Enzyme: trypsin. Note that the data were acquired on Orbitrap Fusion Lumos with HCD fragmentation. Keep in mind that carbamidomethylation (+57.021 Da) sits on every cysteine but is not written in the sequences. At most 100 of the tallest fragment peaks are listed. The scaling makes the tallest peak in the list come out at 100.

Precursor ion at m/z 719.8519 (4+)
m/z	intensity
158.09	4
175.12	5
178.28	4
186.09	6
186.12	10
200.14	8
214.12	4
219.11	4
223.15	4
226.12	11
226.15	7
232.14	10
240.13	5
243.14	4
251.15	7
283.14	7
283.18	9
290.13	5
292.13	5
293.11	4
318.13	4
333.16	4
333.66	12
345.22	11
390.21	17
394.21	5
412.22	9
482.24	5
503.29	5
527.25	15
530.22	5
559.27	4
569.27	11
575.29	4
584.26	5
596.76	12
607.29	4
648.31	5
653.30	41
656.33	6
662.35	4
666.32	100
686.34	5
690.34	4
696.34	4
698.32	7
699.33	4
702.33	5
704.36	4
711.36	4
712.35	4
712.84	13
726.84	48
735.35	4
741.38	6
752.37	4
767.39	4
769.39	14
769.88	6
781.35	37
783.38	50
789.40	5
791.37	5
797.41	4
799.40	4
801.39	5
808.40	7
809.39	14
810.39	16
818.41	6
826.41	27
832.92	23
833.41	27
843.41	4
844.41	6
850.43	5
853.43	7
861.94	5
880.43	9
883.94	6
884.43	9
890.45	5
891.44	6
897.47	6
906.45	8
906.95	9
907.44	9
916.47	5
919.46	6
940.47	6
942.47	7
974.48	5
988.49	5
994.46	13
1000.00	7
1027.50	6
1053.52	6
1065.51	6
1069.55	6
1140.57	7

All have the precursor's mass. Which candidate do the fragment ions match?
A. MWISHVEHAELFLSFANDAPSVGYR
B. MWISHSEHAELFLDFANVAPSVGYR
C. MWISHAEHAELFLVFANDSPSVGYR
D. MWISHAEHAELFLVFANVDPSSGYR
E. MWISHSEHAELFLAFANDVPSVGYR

D

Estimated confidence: firm, 99%
Fragment matches: 666.32 [y6] | 783.38 [b13^2] | 726.84 [b12^2] | 653.30 [b11^2] | 781.35 [y7] | 832.92 [b14^2] | 994.46 [y9] | 596.76 [b10^2] | 333.66 [y6^2] | 569.27 [y5] | 186.12 [int NV-CO] | 906.95 [b15^2 isotope] | 880.43 [y8] | 906.45 [b15^2] | 186.09 [int AN] | 1065.51 [y10] | 175.12 [y1] | 290.13 [a2] | 648.31 [y6-H2O] | 482.24 [y4] | 219.11 [int FA] | 158.09 [y1-NH3] | 318.13 [b2] | 214.12 [int NV] | 333.16 [int FAN]